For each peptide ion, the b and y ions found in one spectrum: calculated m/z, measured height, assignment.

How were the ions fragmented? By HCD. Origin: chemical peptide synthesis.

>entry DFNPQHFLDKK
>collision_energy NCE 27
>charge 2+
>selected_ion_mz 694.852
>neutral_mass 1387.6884
# Peak m/z | Height | ion
147.113 | 0.223 | y1
263.103 | 0.470 | b2
275.208 | 0.754 | y2
377.146 | 0.229 | b3
390.235 | 0.120 | y3
458.256 | 0.017 | y7++
474.198 | 0.023 | b4
503.319 | 0.097 | y4
506.782 | 0.742 | y8++
563.804 | 0.584 | y9++
621.799 | 0.031 | b10++
637.338 | 0.584 | y10++
650.387 | 0.176 | y5
739.316 | 0.145 | b6
787.446 | 0.233 | y6
886.384 | 0.135 | b7
915.505 | 0.053 | y7
999.468 | 0.193 | b8
1012.557 | 1.000 | y8
1114.495 | 0.645 | b9
1126.600 | 0.134 | y9
1242.590 | 0.149 | b10

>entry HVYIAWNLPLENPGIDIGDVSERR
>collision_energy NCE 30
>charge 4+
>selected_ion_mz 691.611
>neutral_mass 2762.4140
# Peak m/z | Height | ion
166.114 | 0.009 | y2++
175.119 | 0.035 | y1
237.135 | 0.047 | b2
323.685 | 0.011 | y5++
331.220 | 0.016 | y2
385.703 | 0.044 | b6++
400.198 | 0.037 | b3
438.565 | 0.021 | y12+++
442.724 | 0.022 | b7++
466.251 | 0.042 | y8++
499.266 | 0.040 | b8++
513.282 | 0.072 | b4
580.307 | 0.017 | y10++
584.319 | 0.208 | b5
589.639 | 0.203 | y16+++
608.818 | 0.025 | y11++
627.334 | 0.029 | y17+++
646.363 | 0.051 | y5
657.344 | 0.132 | y12++
714.365 | 0.129 | y13++
770.398 | 0.116 | b6
778.887 | 0.128 | y14++
818.411 | 0.021 | y7
835.429 | 0.120 | y15++
883.955 | 0.975 | y16++
884.441 | 1.000 | b7
931.496 | 0.059 | y8
940.497 | 0.047 | y17++
997.519 | 0.083 | y18++
997.525 | 0.083 | b8

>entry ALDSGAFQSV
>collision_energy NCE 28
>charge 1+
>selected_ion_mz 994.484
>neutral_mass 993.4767
# Peak m/z | Height | ion
118.086 | 0.036 | y1
185.128 | 0.046 | b2
205.118 | 0.020 | y2
300.155 | 0.106 | b3
333.177 | 0.257 | y3
387.187 | 0.089 | b4
444.209 | 0.215 | b5
480.245 | 0.283 | y4
515.246 | 1.000 | b6
551.282 | 0.039 | y5
608.304 | 0.063 | y6
662.314 | 0.754 | b7
695.336 | 0.120 | y7
790.373 | 0.478 | b8
810.363 | 0.053 | y8
877.405 | 0.258 | b9

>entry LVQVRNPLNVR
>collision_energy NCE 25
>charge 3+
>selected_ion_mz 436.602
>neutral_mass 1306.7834
# Peak m/z | Height | ion
175.119 | 0.008 | y1
213.160 | 0.067 | b2
274.187 | 0.003 | y2
298.698 | 0.001 | b5++
299.687 | 0.017 | y5++
341.218 | 0.013 | b3
355.719 | 0.007 | b6++
388.230 | 0.044 | y3
404.245 | 0.005 | b7++
434.759 | 0.025 | y7++
440.287 | 0.001 | b4
484.293 | 0.113 | y8++
501.314 | 0.006 | y4
517.809 | 0.001 | b9++
548.323 | 1.000 | y9++
596.388 | 0.001 | b5
597.857 | 0.238 | y10++
598.367 | 0.149 | y5
710.431 | 0.020 | b6
712.410 | 0.007 | y6